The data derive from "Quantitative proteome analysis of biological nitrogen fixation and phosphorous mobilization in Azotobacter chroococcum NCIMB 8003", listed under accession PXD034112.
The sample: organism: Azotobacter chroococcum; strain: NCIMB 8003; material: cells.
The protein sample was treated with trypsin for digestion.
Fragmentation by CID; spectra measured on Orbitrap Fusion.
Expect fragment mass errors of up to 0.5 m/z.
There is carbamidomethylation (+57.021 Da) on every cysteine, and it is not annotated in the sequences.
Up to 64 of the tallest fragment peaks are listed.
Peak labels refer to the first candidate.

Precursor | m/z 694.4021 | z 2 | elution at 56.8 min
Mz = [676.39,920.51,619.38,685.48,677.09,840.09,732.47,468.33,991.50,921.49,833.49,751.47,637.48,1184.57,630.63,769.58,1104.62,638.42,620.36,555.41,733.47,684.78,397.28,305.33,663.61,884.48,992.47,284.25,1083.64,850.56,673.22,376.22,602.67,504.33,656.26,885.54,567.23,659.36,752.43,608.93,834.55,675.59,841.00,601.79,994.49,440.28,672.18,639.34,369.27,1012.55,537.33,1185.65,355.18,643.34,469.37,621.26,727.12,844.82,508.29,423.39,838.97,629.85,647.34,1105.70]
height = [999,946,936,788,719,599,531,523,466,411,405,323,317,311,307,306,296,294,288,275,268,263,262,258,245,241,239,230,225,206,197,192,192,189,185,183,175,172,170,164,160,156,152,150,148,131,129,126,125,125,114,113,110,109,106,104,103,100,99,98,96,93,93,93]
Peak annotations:
ion	m/z
b3	284.25
y3	305.33
a4	369.27
y4	376.22
b4	397.28
a5	440.28
b5	468.33
b5 iso1	469.37
y5	504.33
b6-18	537.33
b6	555.41
y6	619.38
y6 iso1	620.36
precursor-18(2+)	685.48
y7	732.47
y7 iso1	733.47
b8-18	751.47
b8-18 iso1	752.43
b8	769.58
y8	833.49
y8 iso1	834.55
b9	884.48
y9	920.51
y9 iso1	921.49
y10	991.50
y10 iso1	992.47
b10	1012.55
b11	1083.64
y11	1104.62
y11 iso1	1105.70
b12	1184.57
Proposed peptides:
1. ALVLASTLDQATGK (near certain)
Explained intensity: 58%
Bonds covered: 10 of 13
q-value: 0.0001
Stretches of unproven order: A1-V3, G13-K14